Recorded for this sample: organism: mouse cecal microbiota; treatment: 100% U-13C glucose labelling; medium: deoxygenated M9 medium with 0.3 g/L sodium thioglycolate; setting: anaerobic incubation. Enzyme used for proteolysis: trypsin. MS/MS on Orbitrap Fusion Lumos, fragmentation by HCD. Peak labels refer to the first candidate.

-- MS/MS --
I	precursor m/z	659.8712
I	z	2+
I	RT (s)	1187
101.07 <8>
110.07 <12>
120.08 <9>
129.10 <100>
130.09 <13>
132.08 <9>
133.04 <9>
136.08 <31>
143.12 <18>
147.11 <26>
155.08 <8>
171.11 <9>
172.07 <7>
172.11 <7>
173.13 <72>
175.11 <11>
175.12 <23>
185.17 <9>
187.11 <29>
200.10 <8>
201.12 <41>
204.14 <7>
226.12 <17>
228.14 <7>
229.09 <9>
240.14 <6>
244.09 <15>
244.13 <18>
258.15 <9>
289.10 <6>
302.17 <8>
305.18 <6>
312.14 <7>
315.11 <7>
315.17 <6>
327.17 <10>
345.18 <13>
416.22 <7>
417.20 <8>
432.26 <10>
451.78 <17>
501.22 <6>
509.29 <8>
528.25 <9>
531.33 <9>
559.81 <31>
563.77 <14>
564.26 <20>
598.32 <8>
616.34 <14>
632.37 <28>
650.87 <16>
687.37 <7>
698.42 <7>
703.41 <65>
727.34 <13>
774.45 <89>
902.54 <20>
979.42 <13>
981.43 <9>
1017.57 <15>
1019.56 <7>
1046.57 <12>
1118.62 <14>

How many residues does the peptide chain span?
13 amino acid residues.

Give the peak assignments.
m/z 175.12: y(1)
m/z 432.26: y(4)
m/z 531.33: y(5)
m/z 632.37: y(6)
m/z 703.41: y(7)
m/z 774.45: y(8)
m/z 902.54: y(9)
m/z 451.78: y(9) 2+
m/z 1017.57: y(10)
m/z 509.29: y(10) 2+
m/z 1118.62: y(11)
m/z 559.81: y(11) 2+
m/z 201.12: b(2)
m/z 302.17: b(3)
m/z 417.20: b(4)
m/z 616.34: b(6)
m/z 687.37: b(7)
m/z 598.32: b(6)-H2O
m/z 173.13: a(2)
m/z 650.87: prec-H2O 2+
m/z 240.14: VTG-H2O internal
m/z 244.13: DK internal
m/z 258.15: VTG internal
m/z 315.17: DKA internal
m/z 327.17: TDK-H2O internal
m/z 345.18: TDK internal
m/z 416.22: TDKA internal

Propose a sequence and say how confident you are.
SLTDKAATVTGVR [99%]

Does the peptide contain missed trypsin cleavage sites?
1; cleavage was missed after K5.